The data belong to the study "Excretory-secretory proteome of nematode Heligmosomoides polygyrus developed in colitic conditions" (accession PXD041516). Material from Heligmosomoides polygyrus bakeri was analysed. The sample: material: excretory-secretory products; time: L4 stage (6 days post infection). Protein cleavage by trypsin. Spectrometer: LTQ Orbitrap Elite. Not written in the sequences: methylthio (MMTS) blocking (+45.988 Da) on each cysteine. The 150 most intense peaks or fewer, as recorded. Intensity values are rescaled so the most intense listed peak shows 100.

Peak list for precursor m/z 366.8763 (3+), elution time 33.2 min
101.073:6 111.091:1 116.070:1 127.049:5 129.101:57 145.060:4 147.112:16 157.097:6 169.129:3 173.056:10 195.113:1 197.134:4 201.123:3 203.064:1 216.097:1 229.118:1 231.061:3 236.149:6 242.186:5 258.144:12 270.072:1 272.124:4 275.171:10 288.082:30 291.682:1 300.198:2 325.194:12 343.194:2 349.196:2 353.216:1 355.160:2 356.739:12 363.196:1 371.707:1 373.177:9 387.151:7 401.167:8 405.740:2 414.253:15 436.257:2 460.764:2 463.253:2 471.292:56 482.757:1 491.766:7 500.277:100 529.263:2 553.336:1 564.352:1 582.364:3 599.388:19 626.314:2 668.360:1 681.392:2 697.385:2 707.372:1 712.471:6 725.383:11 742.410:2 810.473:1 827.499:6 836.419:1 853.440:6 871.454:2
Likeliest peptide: VGDDLKPVQK
Estimated probability: 99%
Precursor error: -0.9 ppm
Share of listed intensity explained: 85%
Cleavages seen: 9 of 9
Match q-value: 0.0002
From protein: Cystatin domain-containing protein (HPBE_LOCUS12496, A0A183FVV0)
Residues: 98-107
Protein's organism: Heligmosomoides polygyrus
Precursor neutral mass: 1097.607 Da
Explained peaks: 129.10 [a_2]; 145.06 [internal GD-CO]; 147.11 [y_1]; 157.10 [b_2]; 173.06 [internal GD]; 201.12 [internal DL-CO]; 203.06 [internal DD-CO]; 229.12 [internal DL]; 231.06 [internal DD]; 236.15 [y_4^2]; 242.19 [internal LK]; 258.14 [y_2-NH3]; 272.12 [b_3]; 275.17 [y_2]; 288.08 [internal GDD]; 291.68 [y_5-NH3^2]; 300.20 [y_5^2]; 356.74 [y_6^2]; 363.20 [b_7^2]; 387.15 [b_4]; 401.17 [internal GDDL]; 405.74 [y_7-NH3^2]; 414.25 [y_7^2]; 463.25 [y_8-NH3^2]; 471.29 [y_4]; 491.77 [y_9-NH3^2]; 500.28 [y_9^2]; 582.36 [y_5-NH3]; 599.39 [y_5]; 697.39 [a_7]; 707.37 [b_7-H2O]; 712.47 [y_6]; 725.38 [b_7]; 810.47 [y_7-NH3]; 827.50 [y_7]